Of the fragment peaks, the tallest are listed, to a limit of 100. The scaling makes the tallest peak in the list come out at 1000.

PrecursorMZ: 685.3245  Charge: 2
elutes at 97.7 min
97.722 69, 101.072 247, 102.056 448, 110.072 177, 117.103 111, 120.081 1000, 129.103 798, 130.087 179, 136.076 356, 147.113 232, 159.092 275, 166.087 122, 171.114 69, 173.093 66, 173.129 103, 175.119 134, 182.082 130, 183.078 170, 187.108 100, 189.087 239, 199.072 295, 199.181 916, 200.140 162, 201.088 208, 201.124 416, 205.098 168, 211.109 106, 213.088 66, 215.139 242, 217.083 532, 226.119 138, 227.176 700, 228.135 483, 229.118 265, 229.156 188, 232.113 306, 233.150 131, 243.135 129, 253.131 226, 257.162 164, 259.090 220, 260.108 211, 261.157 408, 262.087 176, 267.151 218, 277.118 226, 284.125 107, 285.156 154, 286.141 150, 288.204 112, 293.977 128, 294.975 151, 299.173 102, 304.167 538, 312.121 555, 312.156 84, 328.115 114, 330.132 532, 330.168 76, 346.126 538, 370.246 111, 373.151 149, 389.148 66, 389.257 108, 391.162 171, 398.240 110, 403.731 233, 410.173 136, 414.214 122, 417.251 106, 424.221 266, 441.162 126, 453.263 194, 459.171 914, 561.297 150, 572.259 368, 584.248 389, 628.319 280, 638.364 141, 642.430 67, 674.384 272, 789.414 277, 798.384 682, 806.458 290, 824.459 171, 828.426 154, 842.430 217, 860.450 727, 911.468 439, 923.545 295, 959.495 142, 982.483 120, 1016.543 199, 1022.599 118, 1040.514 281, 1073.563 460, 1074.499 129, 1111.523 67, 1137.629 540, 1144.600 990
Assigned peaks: 147.11 -> y1; 261.16 -> y2; 424.22 -> y3; 584.25 -> y4; 798.38 -> y6; 911.47 -> y7; 1040.51 -> y8; 201.09 -> b2; 330.13 -> b3; 459.17 -> b4; 572.26 -> b5; 129.10 -> y1-H2O; 130.09 -> y1-NH3; 183.08 -> b2-H2O; 312.12 -> b3-H2O; 441.16 -> b4-H2O; 173.09 -> a2; 328.12 -> int SEE-H2O; 346.13 -> int SEE; 102.06 -> E immonium; 136.08 -> Y immonium
Top hit: [Acetyl]-ASEELLTC[Carbamidomethyl]YNK
Assignment confidence: near certain, 99%
PTMs: acetylation on the N-terminus and carbamidomethylation on C8
Molecular formula: C58H92N14O22S
Calculated monoisotopic mass: 1368.6231 Da
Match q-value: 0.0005
Source protein: Cysteine and histidine-rich domain-containing protein 1 (NEMVEDRAFT_v1g102256, A7S2K5)
Protein's organism: Nematostella vectensis
Residues the ladder does not order: A1-S2, L6-T7

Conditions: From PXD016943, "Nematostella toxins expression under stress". The origin of the sample is Nematostella vectensis. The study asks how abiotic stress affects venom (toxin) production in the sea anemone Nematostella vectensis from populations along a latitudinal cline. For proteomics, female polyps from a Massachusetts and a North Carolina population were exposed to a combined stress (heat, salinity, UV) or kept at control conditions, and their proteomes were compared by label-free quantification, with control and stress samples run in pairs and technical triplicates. Sample conditions: material: whole polyps (3 females pooled); strain: North Carolina population; treatment: control (20 °C, normal conditions). Enzyme: trypsin. Which instrument and fragmentation? Q Exactive and HCD.